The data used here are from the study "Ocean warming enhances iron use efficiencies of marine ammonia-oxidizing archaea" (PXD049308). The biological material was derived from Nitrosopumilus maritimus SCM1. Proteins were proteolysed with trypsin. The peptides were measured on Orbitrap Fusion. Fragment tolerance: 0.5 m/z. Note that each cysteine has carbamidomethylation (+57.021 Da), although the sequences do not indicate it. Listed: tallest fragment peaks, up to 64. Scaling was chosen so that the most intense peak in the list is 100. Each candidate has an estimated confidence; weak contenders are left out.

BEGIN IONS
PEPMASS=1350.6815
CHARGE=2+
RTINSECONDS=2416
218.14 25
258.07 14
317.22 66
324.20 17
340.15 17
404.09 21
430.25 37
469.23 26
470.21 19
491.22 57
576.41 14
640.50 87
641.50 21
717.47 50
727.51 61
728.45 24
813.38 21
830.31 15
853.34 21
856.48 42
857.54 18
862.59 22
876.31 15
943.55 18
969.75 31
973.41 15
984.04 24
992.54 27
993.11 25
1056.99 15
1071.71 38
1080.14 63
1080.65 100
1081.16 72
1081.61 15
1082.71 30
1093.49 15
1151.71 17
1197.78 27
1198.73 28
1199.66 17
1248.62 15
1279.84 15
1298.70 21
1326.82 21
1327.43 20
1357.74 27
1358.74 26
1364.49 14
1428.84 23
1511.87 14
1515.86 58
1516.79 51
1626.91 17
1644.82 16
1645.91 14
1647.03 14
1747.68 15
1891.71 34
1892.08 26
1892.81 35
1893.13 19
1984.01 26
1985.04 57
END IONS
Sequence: IISSSNDPNQESACDLLESPILVAK
Assignment confidence: confident, 99%
Monoisotopic mass: 2699.3324 Da
Mass error: +5.9 ppm
Share of listed intensity explained: 43%
Bond coverage: 14 of 24
Protein: Acyl-CoA hydrolase (Nmar_0564, A9A247)
Position in protein: 93-117
Species: Nitrosopumilus maritimus
Observed mass: 2699.348 Da
Order not fixed by the main ion series: I1-D7, P8-Q10, P20-I21, A24-K25
Labelled peaks:
- 218.14: y2
- 317.22: y3
- 430.25: y4
- 640.50: y6
- 641.50: y6+i
- 717.47: b7
- 727.51: y7
- 728.45: y7+i
- 856.48: y8
- 857.54: y8+i
- 969.75: y9
- 992.54: y18²⁺
- 1082.71: y10
- 1197.78: y11
- 1357.74: y12
- 1358.74: y12+i
- 1428.84: y13
- 1515.86: y14
- 1516.79: y14+i
- 1626.91: y15-H2O
- 1644.82: y15
- 1645.91: y15+i
- 1984.01: y18